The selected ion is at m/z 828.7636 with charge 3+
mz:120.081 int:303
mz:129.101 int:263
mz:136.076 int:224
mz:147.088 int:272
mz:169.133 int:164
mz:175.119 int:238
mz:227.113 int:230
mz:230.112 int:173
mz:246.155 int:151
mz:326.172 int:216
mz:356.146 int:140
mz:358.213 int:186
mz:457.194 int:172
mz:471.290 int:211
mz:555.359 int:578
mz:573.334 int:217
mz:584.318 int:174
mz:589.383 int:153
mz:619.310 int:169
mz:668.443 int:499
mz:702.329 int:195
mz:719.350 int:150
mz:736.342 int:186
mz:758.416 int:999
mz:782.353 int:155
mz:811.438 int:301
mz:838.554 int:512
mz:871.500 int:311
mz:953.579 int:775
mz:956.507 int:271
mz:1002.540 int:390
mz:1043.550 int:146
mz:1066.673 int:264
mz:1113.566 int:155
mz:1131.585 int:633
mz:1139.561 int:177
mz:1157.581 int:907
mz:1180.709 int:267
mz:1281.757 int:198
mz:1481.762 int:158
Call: ESLRDIIESNPVEMLGQGIIDR, highly likely
Modified residues: none; Mass error: -0.0 ppm; Explained intensity: 39%; Cleavages seen: 8 of 21; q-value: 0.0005; Measured neutral mass: 2483.269 Da; Residues the ladder does not order: E1-E8, S9-N10, P11-V12, G16-Q17, G18-D21
Ions assigned: y1 at 175.12; PVE internal at 326.17; y5 at 573.33; b11-NH3^2 at 619.31; y7 at 758.42; y8 at 871.50; b8 at 956.51; y9 at 1002.54; y10-H2O at 1113.57; y10 at 1131.59; b10-H2O at 1139.56; b10 at 1157.58

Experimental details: The enzyme used for digestion was trypsin.